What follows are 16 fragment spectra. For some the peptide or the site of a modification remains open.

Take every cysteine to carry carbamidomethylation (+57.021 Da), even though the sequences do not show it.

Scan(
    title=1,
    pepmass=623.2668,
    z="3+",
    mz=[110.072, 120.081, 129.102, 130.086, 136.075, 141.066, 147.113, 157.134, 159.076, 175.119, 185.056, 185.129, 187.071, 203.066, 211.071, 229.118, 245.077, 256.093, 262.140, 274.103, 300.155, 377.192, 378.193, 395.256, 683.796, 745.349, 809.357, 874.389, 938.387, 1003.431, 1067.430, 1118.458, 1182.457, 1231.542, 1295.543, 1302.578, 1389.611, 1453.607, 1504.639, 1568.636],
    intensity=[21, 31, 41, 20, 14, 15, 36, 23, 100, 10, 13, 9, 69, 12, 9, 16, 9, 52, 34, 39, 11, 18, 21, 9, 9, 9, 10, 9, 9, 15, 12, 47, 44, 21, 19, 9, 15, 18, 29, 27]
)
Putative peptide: DALN(deam)SAIDEEM(ox)ERDDK
Assignment confidence: high, 98%
Monoisotopic mass: 1866.7789 Da | Mass error: -0.2 ppm | Explained intensity: 83% | Bond coverage: 10 of 15 | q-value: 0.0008 | Order not shown by the fragments: D1-A2, E10-D14
Annotation: y1-H2O at 129.102 | y1-NH3 at 130.086 | y1 at 147.113 | int AL-CO at 157.134 | a2 at 159.076 | int N(deam)S-H2O at 185.056 | int AL at 185.129 | b2 at 187.071 | int N(deam)S at 203.066 | int LN(deam) at 229.118 | int DE at 245.077 | int N(deam)SA-H2O at 256.093 | y2 at 262.140 | int N(deam)SA at 274.103 | b3 at 300.155 | y11^2 at 683.796 | y6-CH4SO at 745.349 | y7-CH4SO at 874.389 | y7 at 938.387 | y8-CH4SO at 1003.431 | y8 at 1067.430 | y9-CH4SO at 1118.458 | y9 at 1182.457 | y10-CH4SO at 1231.542 | y10 at 1295.543 | y11-CH4SO at 1302.578 | y12-CH4SO at 1389.611 | y12 at 1453.607 | y13-CH4SO at 1504.639 | y13 at 1568.636

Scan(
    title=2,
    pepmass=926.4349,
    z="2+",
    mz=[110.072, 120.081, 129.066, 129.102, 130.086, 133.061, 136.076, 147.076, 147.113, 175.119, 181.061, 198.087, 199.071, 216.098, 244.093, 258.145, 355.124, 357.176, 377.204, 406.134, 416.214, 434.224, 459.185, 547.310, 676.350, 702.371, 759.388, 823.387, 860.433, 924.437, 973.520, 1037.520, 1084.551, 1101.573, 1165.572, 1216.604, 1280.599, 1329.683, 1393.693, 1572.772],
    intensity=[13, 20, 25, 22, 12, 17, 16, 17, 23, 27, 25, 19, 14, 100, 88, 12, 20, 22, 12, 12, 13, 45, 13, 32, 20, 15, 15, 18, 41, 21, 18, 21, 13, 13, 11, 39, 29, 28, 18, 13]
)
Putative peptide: SQN(deam)QIDQLTM(ox)ELGTEK
Assignment confidence: fairly high, 90%
Alternatives: SQNQ(deam)IDQLTM(ox)ELGTEK - very low, 10%
Monoisotopic mass: 1850.8568 Da | Mass error: -0.8 ppm | Explained intensity: 77% | Bond coverage: 12 of 15 | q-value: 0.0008 | Order not shown by the fragments: S1-Q2, N3-Q4, T14-E15
Annotation under the best match: y1-H2O at 129.102 | y1-NH3 at 130.086 | y1 at 147.113 | b2-H2O at 198.087 | b2-NH3 at 199.071 | b2 at 216.098 | int QN(deam) at 244.093 | y2-H2O at 258.145 | int N(deam)QI at 357.176 | y3 at 377.204 | y4-H2O at 416.214 | y4 at 434.224 | b4 at 459.185 | y5 at 547.310 | y6 at 676.350 | y7-CH4SO at 759.388 | y7 at 823.387 | y8-CH4SO at 860.433 | y8 at 924.437 | y9-CH4SO at 973.520 | y9 at 1037.520 | y10-CH4SO at 1101.573 | y10 at 1165.572 | y11-CH4SO at 1216.604 | y11 at 1280.599 | y12-CH4SO at 1329.683 | y12 at 1393.693 | y14-CH4SO at 1572.772

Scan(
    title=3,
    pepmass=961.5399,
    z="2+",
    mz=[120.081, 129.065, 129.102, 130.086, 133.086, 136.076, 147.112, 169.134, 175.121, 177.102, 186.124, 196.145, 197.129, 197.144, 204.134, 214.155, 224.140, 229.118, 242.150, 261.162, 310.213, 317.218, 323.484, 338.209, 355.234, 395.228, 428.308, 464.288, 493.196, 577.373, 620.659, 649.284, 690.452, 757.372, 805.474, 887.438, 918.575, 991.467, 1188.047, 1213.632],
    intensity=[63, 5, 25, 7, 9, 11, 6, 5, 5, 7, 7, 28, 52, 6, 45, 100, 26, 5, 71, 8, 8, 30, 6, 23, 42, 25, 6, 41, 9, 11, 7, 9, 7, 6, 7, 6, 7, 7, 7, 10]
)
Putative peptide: QLIGFTDEVLDIIFLGK picked at isotope +1
Assignment confidence: high, 99%
Monoisotopic mass: 1920.0608 Da | Explained intensity: 75% | Bond coverage: 10 of 16 | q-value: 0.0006 | Order not shown by the fragments: Q1-L2, G4-V9
Annotation: Imm-F at 120.081 | y1-H2O at 129.102 | y1-NH3 at 130.086 | y1 at 147.112 | y2-H2O at 186.124 | y2 at 204.134 | a2 at 214.155 | b2-H2O at 224.140 | int EV at 229.118 | b2 at 242.150 | int IF at 261.162 | y3 at 317.218 | b3-NH3 at 338.209 | b3 at 355.234 | b4-NH3 at 395.228 | y4 at 464.288 | int FTDE at 493.196 | y5 at 577.373 | y6 at 690.452 | y7 at 805.474 | y8 at 918.575 | b11-H2O at 1213.632

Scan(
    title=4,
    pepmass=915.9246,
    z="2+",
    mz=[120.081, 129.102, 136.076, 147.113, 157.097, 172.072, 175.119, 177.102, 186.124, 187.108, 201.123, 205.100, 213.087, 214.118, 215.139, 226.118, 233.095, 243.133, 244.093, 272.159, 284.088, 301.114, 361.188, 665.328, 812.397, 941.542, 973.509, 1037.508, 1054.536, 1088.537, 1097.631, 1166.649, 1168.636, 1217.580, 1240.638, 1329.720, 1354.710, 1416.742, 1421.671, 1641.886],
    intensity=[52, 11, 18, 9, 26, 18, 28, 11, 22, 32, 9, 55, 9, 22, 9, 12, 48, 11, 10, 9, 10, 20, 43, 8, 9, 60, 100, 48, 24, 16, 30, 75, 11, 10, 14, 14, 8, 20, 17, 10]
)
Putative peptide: TMLGFEDPQFTELM(ox)R
Assignment confidence: medium, 80%
Alternatives: another sequence or form - very low, 20%
Annotation: Imm-F at 120.081 | y1 at 175.119 | a2 at 205.100 | b2 at 233.095 | y5 at 665.328 | y6 at 812.397 | y8-CH4SO at 973.509 | y8 at 1037.508 | y9-CH4SO at 1088.537 | y10-CH4SO at 1217.580 | y12-CH4SO at 1421.671

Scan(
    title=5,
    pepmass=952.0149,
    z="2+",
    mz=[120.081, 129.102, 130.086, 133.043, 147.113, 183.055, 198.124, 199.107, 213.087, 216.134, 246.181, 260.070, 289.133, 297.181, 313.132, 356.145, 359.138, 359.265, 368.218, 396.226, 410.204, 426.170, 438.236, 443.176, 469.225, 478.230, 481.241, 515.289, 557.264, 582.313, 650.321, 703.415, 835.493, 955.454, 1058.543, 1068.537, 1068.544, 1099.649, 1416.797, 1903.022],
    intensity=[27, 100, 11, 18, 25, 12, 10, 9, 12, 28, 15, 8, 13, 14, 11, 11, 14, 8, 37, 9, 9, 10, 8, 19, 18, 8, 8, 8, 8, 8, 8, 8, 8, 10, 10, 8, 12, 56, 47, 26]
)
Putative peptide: (fo)-IGCKPEEILFLTDIVK
Assignment confidence: fairly high, 85%
Alternatives: another sequence or form - very low, 15%
Monoisotopic mass: 1902.0172 Da | Mass error: -1.0 ppm | Explained intensity: 54% | Bond coverage: 8 of 15 | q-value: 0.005 | Order not shown by the fragments: I1-G2, P5-I8, F10-D13
Annotation: Imm-F at 120.081 | y1-H2O at 129.102 | y1-NH3 at 130.086 | Imm-C(cam) at 133.043 | y1 at 147.113 | b2 at 199.107 | y2 at 246.181 | int PEE at 356.145 | b3 at 359.138 | y3 at 359.265 | b4-H2O at 469.225 | b8^2 at 478.230 | int PEEIL at 582.313 | y7 at 835.493 | b8 at 955.454 | b9 at 1068.537 | y12 at 1416.797 | parent at 1903.022

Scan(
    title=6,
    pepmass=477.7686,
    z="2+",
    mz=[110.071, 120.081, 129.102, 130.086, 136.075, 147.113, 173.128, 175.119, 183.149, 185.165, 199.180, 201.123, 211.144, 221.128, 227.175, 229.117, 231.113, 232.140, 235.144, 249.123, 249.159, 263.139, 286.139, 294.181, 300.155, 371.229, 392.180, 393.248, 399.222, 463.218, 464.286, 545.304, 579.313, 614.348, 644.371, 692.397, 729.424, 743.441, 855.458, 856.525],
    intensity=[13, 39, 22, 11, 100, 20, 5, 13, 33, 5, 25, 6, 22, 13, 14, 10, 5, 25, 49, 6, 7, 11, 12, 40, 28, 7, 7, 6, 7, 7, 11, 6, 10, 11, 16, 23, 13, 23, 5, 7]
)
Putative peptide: VYLDAVFK
Assignment confidence: high, 99%
Monoisotopic mass: 953.5222 Da | Mass error: +0.4 ppm | Explained intensity: 61% | Bond coverage: 7 of 7 | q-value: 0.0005 | Order not shown by the fragments: none
Annotation: Imm-F at 120.081 | y1-H2O at 129.102 | y1-NH3 at 130.086 | Imm-Y at 136.075 | y1 at 147.113 | int LD-CO at 201.123 | int LD at 229.117 | a2 at 235.144 | b2 at 263.139 | int DAV at 286.139 | y2 at 294.181 | int LDA at 300.155 | int YLD at 392.180 | y3 at 393.248 | int LDAV at 399.222 | int YLDA at 463.218 | y4 at 464.286 | y5 at 579.313 | y6 at 692.397 | y7 at 855.458

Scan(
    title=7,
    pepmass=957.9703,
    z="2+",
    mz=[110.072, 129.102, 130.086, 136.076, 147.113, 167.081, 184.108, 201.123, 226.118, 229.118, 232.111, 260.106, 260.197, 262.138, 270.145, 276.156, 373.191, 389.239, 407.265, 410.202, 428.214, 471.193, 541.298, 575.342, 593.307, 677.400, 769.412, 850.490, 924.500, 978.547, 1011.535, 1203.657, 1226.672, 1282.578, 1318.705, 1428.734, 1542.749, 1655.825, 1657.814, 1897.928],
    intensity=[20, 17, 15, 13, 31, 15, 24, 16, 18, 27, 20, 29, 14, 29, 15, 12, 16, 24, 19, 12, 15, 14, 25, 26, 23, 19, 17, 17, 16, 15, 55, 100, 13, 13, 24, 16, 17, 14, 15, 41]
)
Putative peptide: QMLDSDTISSYVSVIEK
Assignment confidence: high, 99%
Monoisotopic mass: 1913.9292 Da | Mass error: -1.7 ppm | Explained intensity: 36% | Bond coverage: 8 of 16 | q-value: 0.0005 | Order not shown by the fragments: Q1-M2, D4-I8, S10-V12, S13-V14
Annotation: y1-H2O at 129.102 | y1-NH3 at 130.086 | Imm-Y at 136.076 | y1 at 147.113 | a2 at 232.111 | b2 at 260.106 | y2 at 276.156 | b3 at 373.191 | y3 at 389.239 | b4-NH3 at 471.193 | y5 at 575.342 | y8 at 924.500 | y9 at 1011.535 | y14 at 1542.749 | y15 at 1655.825

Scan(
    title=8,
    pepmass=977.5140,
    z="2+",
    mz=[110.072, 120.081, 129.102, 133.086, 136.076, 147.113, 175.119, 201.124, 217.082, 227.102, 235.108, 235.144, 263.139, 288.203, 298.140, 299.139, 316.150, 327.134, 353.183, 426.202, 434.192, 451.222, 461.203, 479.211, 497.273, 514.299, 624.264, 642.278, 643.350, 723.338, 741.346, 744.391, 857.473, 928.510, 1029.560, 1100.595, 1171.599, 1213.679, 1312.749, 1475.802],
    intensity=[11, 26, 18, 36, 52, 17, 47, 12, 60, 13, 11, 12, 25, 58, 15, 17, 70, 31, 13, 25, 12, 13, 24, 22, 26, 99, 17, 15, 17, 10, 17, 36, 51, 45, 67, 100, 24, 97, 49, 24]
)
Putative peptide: SEVYYVIATALTEPEIR
Assignment confidence: high, 99%
Monoisotopic mass: 1953.0095 Da | Mass error: +2.0 ppm | Explained intensity: 85% | Bond coverage: 13 of 16 | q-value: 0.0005 | Order not shown by the fragments: S1-E2, T12-E13, P14-E15
Annotation: Imm-Y at 136.076 | y1 at 175.119 | b2 at 217.082 | int EP at 227.102 | int VY-CO at 235.144 | int VY at 263.139 | y2 at 288.203 | b3-H2O at 298.140 | int YY-CO at 299.139 | b3 at 316.150 | int YY at 327.134 | int VYY at 426.202 | a4 at 451.222 | b4-H2O at 461.203 | b4 at 479.211 | y4-NH3 at 497.273 | y4 at 514.299 | b5-H2O at 624.264 | b5 at 642.278 | b6-H2O at 723.338 | b6 at 741.346 | y6 at 744.391 | y7 at 857.473 | y8 at 928.510 | y9 at 1029.560 | y10 at 1100.595 | y11 at 1213.679 | y12 at 1312.749 | y13 at 1475.802

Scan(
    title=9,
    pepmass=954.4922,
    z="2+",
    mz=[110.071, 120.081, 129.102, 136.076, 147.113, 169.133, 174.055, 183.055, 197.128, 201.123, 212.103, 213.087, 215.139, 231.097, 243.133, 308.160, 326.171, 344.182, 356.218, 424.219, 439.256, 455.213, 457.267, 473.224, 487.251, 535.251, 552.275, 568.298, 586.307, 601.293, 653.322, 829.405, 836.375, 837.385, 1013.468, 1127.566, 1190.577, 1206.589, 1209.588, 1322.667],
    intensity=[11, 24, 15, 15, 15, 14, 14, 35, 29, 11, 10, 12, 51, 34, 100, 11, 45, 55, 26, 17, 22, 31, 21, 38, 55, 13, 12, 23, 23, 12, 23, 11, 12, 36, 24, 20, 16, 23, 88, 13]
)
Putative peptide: IEITELPVGTW(ox)TQNYK
Assignment confidence: medium, 70%
Alternatives: another sequence or form - very low, 30%
Annotation: y1-H2O at 129.102 | Imm-Y at 136.076 | y1 at 147.113 | int PV-CO at 169.133 | int PV at 197.128 | int TE-H2O at 213.087 | a2 at 215.139 | int TE at 231.097 | b2 at 243.133 | int EIT-H2O at 326.171 | int EIT at 344.182 | b3 at 356.218 | y3 at 424.219 | b4-H2O at 439.256 | b4 at 457.267 | int EITE at 473.224 | y4-NH3 at 535.251 | y4 at 552.275 | b5-H2O at 568.298 | b5 at 586.307 | y5 at 653.322 | y6-H2O at 837.385 | y8 at 1013.468 | y10 at 1209.588 | y11 at 1322.667

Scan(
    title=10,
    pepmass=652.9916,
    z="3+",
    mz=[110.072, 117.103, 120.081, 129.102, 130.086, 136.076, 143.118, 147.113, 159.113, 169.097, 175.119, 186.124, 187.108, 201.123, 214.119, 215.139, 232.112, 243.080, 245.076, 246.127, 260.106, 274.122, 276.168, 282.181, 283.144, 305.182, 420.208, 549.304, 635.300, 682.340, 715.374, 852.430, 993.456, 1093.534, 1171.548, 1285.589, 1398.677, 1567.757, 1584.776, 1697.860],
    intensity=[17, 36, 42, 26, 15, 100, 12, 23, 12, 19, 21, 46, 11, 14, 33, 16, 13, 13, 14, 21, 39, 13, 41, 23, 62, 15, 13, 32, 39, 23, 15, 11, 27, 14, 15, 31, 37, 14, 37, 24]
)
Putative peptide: VCLSVLNTW(diox)HGRPEEK
Assignment confidence: fairly high, 85%
Alternatives: another sequence or form - very low, 15%
Monoisotopic mass: 1955.9523 Da | Mass error: +0.3 ppm | Explained intensity: 31% | Bond coverage: 8 of 15 | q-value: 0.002 | Order not shown by the fragments: V1-C2, S4-V5, T8-W9, G11-E15
Annotation: Imm-H at 110.072 | y1-H2O at 129.102 | y1-NH3 at 130.086 | y1 at 147.113 | a2 at 232.112 | b2 at 260.106 | y6 at 715.374 | y7 at 852.430 | y9 at 1171.548 | y10 at 1285.589 | y11 at 1398.677 | y13-NH3 at 1567.757 | y13 at 1584.776 | y14 at 1697.860

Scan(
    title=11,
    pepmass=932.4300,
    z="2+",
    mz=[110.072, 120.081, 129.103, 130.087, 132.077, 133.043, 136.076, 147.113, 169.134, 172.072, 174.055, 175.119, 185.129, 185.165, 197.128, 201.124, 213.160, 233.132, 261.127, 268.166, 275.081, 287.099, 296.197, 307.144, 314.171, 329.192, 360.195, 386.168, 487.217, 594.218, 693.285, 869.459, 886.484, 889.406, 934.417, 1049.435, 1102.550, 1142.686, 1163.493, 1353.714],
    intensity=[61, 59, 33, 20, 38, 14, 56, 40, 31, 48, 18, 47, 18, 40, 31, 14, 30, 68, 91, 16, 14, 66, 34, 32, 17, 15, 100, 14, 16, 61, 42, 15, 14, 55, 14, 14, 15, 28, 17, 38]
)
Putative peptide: M(ox)LVLDLNCPVVGDDCK
Assignment confidence: fairly high, 90%
Monoisotopic mass: 1862.8576 Da | Mass error: -6.5 ppm | Explained intensity: 47% | Bond coverage: 9 of 15 | Order not shown by the fragments: M1-L2, L4-L6, P9-V10, G12-D14
Annotation: y1-H2O at 129.103 | y1-NH3 at 130.087 | Imm-C(cam) at 133.043 | y1 at 147.113 | b2-CH4SO at 197.128 | a2 at 233.132 | b2 at 261.127 | b3-CH4SO at 296.197 | y2 at 307.144 | b3 at 360.195 | y5 at 594.218 | y6 at 693.285 | y8 at 889.406 | y9 at 1049.435 | y10 at 1163.493

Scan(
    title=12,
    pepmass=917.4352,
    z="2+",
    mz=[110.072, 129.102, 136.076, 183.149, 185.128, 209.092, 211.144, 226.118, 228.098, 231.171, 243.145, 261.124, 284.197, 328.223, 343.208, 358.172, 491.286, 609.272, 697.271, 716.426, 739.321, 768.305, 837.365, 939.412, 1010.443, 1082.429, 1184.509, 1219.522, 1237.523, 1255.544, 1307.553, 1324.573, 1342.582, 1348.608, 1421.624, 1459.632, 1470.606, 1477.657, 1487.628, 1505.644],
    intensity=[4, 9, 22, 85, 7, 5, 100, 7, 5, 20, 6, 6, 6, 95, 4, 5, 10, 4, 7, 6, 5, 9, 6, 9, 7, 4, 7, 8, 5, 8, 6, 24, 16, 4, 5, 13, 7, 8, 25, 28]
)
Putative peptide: NKDNHCGIASSASYPLV picked at isotope +1
Assignment confidence: high, 99%
Monoisotopic mass: 1831.8523 Da | Explained intensity: 82% | Bond coverage: 10 of 16 | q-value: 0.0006 | Order not shown by the fragments: N1-K2, N4-H5, C6-I8, L16-V17
Annotation: Imm-H at 110.072 | Imm-Y at 136.076 | int PL-CO at 183.149 | int IA at 185.128 | int PL at 211.144 | b2-NH3 at 226.118 | y2 at 231.171 | b2 at 243.145 | int YP at 261.124 | y3 at 328.223 | b3 at 358.172 | y4 at 491.286 | b5 at 609.272 | b8 at 939.412 | b9 at 1010.443 | b11 at 1184.509 | b12-H2O at 1237.523 | b12 at 1255.544 | b13-H2O at 1324.573 | b13 at 1342.582 | a14 at 1477.657 | b14-H2O at 1487.628 | b14 at 1505.644

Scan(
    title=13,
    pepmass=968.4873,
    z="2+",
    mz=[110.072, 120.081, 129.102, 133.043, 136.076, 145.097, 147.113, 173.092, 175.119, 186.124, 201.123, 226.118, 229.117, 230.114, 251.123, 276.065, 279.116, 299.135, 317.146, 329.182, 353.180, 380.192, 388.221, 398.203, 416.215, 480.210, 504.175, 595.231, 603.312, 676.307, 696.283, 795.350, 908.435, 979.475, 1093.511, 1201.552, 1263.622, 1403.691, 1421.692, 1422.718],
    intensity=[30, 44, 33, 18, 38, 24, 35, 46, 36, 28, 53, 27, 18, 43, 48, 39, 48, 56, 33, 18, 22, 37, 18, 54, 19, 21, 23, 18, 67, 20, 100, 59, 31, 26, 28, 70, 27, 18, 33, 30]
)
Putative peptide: TAGSVVGTGLNALVTDW(diox)DK
Assignment confidence: fairly high, 90%
Monoisotopic mass: 1934.9585 Da | Mass error: +0.8 ppm | Explained intensity: 55% | Bond coverage: 14 of 18 | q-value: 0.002 | Order not shown by the fragments: T1-A2, G7-T8, G9-L10, W17-D18
Annotation: y1-H2O at 129.102 | a2 at 145.097 | y1 at 147.113 | b2 at 173.092 | int VT at 201.123 | b3 at 230.114 | b4-H2O at 299.135 | b4 at 317.146 | int GTGL at 329.182 | a5 at 388.221 | b5-H2O at 398.203 | b5 at 416.215 | y3 at 480.210 | y4 at 595.231 | y5 at 696.283 | y6 at 795.350 | y7 at 908.435 | y8 at 979.475 | y9 at 1093.511 | y11 at 1263.622 | y13-H2O at 1403.691 | y13 at 1421.692

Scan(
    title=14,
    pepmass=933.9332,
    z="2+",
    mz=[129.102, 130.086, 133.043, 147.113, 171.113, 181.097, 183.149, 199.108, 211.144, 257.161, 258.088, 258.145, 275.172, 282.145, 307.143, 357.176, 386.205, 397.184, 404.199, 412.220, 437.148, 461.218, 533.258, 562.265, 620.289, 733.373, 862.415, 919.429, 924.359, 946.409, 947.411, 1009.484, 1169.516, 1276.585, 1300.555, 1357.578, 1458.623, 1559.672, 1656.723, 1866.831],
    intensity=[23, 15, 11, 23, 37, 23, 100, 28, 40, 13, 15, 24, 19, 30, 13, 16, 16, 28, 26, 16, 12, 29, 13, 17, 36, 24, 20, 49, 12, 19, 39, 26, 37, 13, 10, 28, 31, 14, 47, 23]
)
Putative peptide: PLPTTGMCFELSEEQK
Assignment confidence: high, 99%
Monoisotopic mass: 1865.8539 Da | Mass error: -1.1 ppm | Explained intensity: 68% | Bond coverage: 13 of 15 | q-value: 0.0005 | Order not shown by the fragments: P1-L2
Annotation: y1-H2O at 129.102 | y1-NH3 at 130.086 | Imm-C(cam) at 133.043 | y1 at 147.113 | int PT-CO at 171.113 | int PT-H2O at 181.097 | a2 at 183.149 | int PT at 199.108 | b2 at 211.144 | y2-H2O at 257.161 | y2-NH3 at 258.145 | y2 at 275.172 | int PTTG at 357.176 | y3-H2O at 386.205 | int CFE at 437.148 | y4 at 533.258 | y5 at 620.289 | y6 at 733.373 | y7 at 862.415 | y8 at 1009.484 | y9 at 1169.516 | y10 at 1300.555 | y11 at 1357.578 | y12 at 1458.623 | y13 at 1559.672 | y14 at 1656.723

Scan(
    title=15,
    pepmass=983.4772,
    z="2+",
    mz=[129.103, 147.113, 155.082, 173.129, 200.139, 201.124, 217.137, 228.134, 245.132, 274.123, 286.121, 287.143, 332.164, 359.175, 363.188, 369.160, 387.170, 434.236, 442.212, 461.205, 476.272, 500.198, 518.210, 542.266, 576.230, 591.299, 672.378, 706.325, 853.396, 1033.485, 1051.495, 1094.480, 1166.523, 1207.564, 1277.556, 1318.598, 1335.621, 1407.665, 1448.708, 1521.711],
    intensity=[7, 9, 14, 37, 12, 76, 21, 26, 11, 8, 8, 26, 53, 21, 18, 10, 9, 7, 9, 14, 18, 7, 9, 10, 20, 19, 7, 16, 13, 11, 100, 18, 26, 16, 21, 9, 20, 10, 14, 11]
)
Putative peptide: SLMINLQDPTFDDLSEK
Assignment confidence: high, 99%
Monoisotopic mass: 1964.9401 Da | Mass error: -0.1 ppm | Explained intensity: 76% | Bond coverage: 13 of 16 | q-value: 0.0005 | Order not shown by the fragments: S1-L2, P9-T10, S15-E16
Annotation: y1-H2O at 129.103 | y1 at 147.113 | a2 at 173.129 | int IN-CO at 200.139 | b2 at 201.124 | int LM-CO at 217.137 | int IN at 228.134 | int LM at 245.132 | b3 at 332.164 | int MIN at 359.175 | y3 at 363.188 | int DPTF at 461.205 | y4 at 476.272 | b5-NH3 at 542.266 | int PTFDD at 576.230 | y5 at 591.299 | b6 at 672.378 | y6 at 706.325 | y7 at 853.396 | y9-H2O at 1033.485 | y9 at 1051.495 | y10 at 1166.523 | y11-NH3 at 1277.556 | y12 at 1407.665 | y13 at 1521.711

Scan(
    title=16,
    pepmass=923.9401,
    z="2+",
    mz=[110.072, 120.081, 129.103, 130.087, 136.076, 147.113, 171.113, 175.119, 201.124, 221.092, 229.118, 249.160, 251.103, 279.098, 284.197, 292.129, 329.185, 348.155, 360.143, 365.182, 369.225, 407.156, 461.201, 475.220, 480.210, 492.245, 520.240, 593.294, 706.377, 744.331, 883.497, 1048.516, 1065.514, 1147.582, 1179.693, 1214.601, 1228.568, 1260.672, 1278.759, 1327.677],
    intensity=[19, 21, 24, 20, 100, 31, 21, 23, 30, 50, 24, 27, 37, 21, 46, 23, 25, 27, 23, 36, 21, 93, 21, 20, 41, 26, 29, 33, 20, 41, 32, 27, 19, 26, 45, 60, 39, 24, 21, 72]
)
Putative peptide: YGADLVYTEELIDW(diox)K
Assignment confidence: fairly high, 90%
Monoisotopic mass: 1845.8673 Da | Mass error: -0.9 ppm | Explained intensity: 51% | Bond coverage: 11 of 14 | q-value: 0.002 | Order not shown by the fragments: Y1-G2, T8-E10
Annotation: y1-H2O at 129.103 | y1-NH3 at 130.087 | Imm-Y at 136.076 | y1 at 147.113 | int DL-CO at 201.124 | b2 at 221.092 | int DL at 229.118 | b3 at 292.129 | y2-NH3 at 348.155 | int TEE at 360.143 | y2 at 365.182 | b4 at 407.156 | y3 at 480.210 | a5 at 492.245 | b5 at 520.240 | y4 at 593.294 | y5 at 706.377 | y8 at 1065.514 | y9 at 1228.568

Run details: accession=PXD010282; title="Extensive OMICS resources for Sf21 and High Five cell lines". Species in the dataset: Spodoptera frugiperda and Trichoplusia ni. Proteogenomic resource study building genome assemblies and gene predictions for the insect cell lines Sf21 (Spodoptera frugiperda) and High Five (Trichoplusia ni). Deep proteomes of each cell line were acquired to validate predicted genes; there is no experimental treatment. The sample was digested using trypsin. Note that fragments of known charge are reported as if singly charged.